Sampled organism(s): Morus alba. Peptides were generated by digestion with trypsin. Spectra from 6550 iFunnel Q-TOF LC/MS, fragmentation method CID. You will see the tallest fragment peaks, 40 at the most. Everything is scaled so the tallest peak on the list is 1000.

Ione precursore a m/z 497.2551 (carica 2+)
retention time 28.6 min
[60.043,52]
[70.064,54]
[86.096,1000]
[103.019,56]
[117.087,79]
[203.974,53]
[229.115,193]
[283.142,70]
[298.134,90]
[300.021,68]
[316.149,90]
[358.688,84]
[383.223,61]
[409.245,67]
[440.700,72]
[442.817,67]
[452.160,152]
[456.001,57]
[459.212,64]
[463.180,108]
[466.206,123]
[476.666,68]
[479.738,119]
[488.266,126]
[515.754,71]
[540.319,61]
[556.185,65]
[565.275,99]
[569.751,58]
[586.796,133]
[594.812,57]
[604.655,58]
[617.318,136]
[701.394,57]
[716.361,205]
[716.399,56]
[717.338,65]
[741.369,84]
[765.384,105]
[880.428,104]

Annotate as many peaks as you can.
[(466.206, "y4"), (565.275, "y5 +V"), (283.142, "y5^2"), (765.384, "y7 +SL"), (880.428, "y8 +D"), (229.115, "b2 +LD"), (316.149, "b3 +S"), (701.394, "y7-CH4SO"), (298.134, "b3-H2O"), (60.043, "immonium S"), (86.096, "immonium L/I")]

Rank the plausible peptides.
1. LDSLVM[+15.9949]GSR 98%

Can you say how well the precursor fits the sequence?
Theoretical m/z 497.2553; mass error -0.4 ppm.

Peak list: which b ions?
b2 and b3.